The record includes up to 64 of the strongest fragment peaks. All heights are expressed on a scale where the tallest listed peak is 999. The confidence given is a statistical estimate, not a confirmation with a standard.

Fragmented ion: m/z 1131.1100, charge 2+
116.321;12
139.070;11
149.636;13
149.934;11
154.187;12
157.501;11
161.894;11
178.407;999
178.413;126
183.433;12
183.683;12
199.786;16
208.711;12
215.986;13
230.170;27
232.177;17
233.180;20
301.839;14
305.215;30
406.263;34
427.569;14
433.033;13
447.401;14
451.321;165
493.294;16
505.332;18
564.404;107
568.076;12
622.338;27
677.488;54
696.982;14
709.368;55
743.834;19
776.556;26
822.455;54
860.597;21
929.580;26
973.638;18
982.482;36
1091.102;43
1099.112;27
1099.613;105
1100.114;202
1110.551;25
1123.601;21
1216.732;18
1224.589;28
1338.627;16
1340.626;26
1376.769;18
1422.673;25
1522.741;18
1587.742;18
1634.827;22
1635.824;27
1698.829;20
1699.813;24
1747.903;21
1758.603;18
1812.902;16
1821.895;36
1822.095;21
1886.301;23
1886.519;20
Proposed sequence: (tmtpro)-TSESLC(cam)QNNM(ox)VILK(tmtpro) (secure, 99%)
Mods: a TMTpro tag on the N-terminus, carbamidomethylation on C6, oxidation on M10 and a TMTpro tag on K14; Monoisotopic mass: 2260.2052 Da; Precursor mass error: +0.1 ppm; Organism: Homo sapiens; Precursor neutral mass: 2260.205 Da
Annotated peaks: 305.215 intact tag | 406.263 b1 | 451.321 y1 | 493.294 b2 | 564.404 y2 | 622.338 b3 | 677.488 y3 | 709.368 b4 | 776.556 y4 | 822.455 b5 | 973.638 y6-CH4SO | 982.482 b6 | 1099.112 parent-CH4SO^2 | 1110.551 b7 | 1224.589 b8 | 1338.627 b9

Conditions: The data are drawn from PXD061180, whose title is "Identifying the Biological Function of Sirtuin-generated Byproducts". Sample organism: Homo sapiens. Sample conditions: strain: HCT116; material: cell lysate; extract: soluble fraction after 48-58 °C heat gradient; multiplexed treatments: water control, O-acetyl-ADP-ribose, ADP-ribose, nicotinamide, NAD, AMP (1 mM each). Protease used: trypsin. The measurements used Orbitrap Fusion Lumos as the mass spectrometer and HCD for fragmentation.